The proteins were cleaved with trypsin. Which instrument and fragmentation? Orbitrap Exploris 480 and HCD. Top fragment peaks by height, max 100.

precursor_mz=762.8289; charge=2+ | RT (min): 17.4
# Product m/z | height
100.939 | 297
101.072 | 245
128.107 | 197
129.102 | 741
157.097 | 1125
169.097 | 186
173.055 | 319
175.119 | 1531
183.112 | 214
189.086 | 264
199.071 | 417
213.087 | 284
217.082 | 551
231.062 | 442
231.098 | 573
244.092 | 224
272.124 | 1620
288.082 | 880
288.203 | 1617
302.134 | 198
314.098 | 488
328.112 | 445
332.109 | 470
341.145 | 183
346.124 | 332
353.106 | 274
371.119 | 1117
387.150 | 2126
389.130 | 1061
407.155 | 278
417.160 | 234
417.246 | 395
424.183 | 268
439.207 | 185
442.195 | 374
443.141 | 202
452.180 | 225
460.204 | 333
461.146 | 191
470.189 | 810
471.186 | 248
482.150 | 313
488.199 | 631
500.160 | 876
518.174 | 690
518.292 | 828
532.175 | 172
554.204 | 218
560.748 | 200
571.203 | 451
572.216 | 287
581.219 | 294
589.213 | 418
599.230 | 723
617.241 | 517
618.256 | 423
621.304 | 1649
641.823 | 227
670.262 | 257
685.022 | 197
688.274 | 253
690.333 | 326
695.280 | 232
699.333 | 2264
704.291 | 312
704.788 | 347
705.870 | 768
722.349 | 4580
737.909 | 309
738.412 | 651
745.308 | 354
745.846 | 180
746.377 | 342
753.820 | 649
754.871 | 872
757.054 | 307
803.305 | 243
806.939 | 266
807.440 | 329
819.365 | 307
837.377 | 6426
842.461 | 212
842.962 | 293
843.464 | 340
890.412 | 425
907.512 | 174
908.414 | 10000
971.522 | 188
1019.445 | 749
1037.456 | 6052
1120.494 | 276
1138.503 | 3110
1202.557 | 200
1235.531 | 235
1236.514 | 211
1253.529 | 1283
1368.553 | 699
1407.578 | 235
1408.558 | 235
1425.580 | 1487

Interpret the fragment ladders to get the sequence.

The precursor ion (m/z 762.8289, charge 2+) has a neutral mass of 1523.643 Da.

In the y series, reading runs from the C-terminus and begins at water plus a proton (19.018):
y1 175.119: +156.101 = R
y2 288.203: +113.084 = L/I
y3 417.246: +129.043 = E
y4 518.292: +101.046 = T
y5 621.304: +103.012 = C
y6 722.349: +101.045 = T
y7 837.377: +115.028 = D
y8 908.414: +71.037 = A
y9 1037.456: +129.042 = E
y10 1138.503: +101.047 = T
y11 1253.529: +115.026 = D
y12 1368.553: +115.024 = D
y13 1425.580: +57.027 = G
From: last y ion; to: whole peptide (MH+); difference: 99.07 = V

For the b series, read from the N-terminus and start from a proton (1.007):
b? 157.097: +156.090 = a gap that may be R, or G + V (this step gives no order)
b? 272.124: +115.027 = D
b? 387.150: +115.026 = D
b? 488.199: +101.049 = T
b? 617.241: +129.042 = E
b? 688.274: +71.033 = A
b? 803.305: +115.031 = D

The assignment is VGDDTEADTCTEIR, and calculation gives its mass as 1523.641 Da. The ladders do not distinguish L from I.

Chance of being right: 0.99
Peak assignments: 175.119 is y1 | 288.203 is y2 | 417.246 is y3 | 518.292 is y4 | 621.304 is y5 | 722.349 is y6 | 837.377 is y7 | 908.414 is y8 | 1037.456 is y9 | 1138.503 is y10 | 1253.529 is y11 | 1368.553 is y12 | 1425.580 is y13 | 157.097 is b2 | 272.124 is b3 | 387.150 is b4 | 488.199 is b5 | 617.241 is b6 | 688.274 is b7 | 803.305 is b8 | 819.365 is y7-H2O | 1019.445 is y9-H2O | 1120.494 is y10-H2O | 560.748 is y10-H2O^2 | 1235.531 is y11-H2O | 1236.514 is y11-NH3 | 1407.578 is y13-H2O | 1408.558 is y13-NH3 | 704.291 is y13-H2O^2 | 470.189 is b5-H2O | 599.230 is b6-H2O | 670.262 is b7-H2O | 129.102 is a2 | 460.204 is a5 | 753.820 is parent-H2O^2 | 173.055 is GD internal | 189.086 is DT-CO internal | 199.071 is DT-H2O internal | 213.087 is TE-H2O internal | 217.082 is DT internal | 231.062 is DD internal | 231.098 is TE internal | 288.082 is GDD internal | 302.134 is TEA internal | 314.098 is DDT-H2O internal | 328.112 is DTE-H2O internal | 332.109 is DDT internal | 346.124 is DTE internal | 389.130 is GDDT internal | 417.160 is DTEA internal | 704.788 is y13-H2O^2 M+1